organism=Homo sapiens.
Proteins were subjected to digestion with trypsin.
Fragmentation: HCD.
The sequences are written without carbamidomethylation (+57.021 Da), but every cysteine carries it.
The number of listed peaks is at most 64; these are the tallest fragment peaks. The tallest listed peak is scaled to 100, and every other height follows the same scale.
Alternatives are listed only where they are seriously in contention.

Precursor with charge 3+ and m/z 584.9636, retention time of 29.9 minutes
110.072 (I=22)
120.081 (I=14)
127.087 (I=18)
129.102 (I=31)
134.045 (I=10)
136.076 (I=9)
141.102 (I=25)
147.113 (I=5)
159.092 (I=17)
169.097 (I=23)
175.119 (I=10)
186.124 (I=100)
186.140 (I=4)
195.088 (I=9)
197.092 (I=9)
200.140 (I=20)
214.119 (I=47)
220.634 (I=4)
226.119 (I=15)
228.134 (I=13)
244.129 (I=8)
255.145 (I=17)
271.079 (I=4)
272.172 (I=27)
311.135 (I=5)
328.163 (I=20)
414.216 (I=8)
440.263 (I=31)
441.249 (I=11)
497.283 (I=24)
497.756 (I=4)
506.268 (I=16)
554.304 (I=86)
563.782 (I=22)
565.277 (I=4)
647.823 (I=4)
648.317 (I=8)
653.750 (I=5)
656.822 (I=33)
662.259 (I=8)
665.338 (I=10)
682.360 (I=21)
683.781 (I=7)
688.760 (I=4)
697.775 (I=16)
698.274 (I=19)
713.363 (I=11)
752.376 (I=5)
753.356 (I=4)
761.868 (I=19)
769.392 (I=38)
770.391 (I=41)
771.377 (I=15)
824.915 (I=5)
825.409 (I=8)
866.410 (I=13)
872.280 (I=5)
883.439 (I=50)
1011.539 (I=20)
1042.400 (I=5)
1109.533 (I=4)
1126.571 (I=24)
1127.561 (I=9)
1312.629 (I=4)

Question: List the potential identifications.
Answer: NVNLWDKNSQGGPAPR, very high

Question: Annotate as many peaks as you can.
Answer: 141.102 = internal PA-CO, 159.092 = imm W, 169.097 = internal PA, 175.119 = y1, 186.124 = a2, 197.092 = b2-NH3, 200.140 = internal NL-CO, 214.119 = b2, 220.634 = y4^2+, 226.119 = internal GPA, 228.134 = internal NL, 244.129 = internal DK, 255.145 = y2-NH3, 272.172 = y2, 311.135 = b3-NH3, 328.163 = b3, 414.216 = internal NLW, 440.263 = y4, 441.249 = b4, 497.283 = y5, 497.756 = y10-NH3^2+, 506.268 = y10^2+, 554.304 = y6, 563.782 = y11^2+, 647.823 = y12-H2O^2+, 648.317 = b12-H2O^2+, 656.822 = y12^2+, 665.338 = y7-NH3, 682.360 = y7, 713.363 = y13^2+, 752.376 = y8-NH3, 761.868 = y14-NH3^2+, 769.392 = y8, 770.391 = y14^2+, 866.410 = y9-NH3, 883.439 = y9, 1011.539 = y10, 1109.533 = y11-NH3, 1126.571 = y11, 1312.629 = y12

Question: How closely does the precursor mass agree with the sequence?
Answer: The theoretical m/z is 584.9641, which gives an error of -0.8 ppm.

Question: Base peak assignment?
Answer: m/z 186.124 is identified as a2, representing the first 2 residues (NV), charge 1+, minus CO.

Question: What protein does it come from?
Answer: Trinucleotide repeat-containing gene 6B protein (TNRC6B, Q9UPQ9), residues 906 to 921.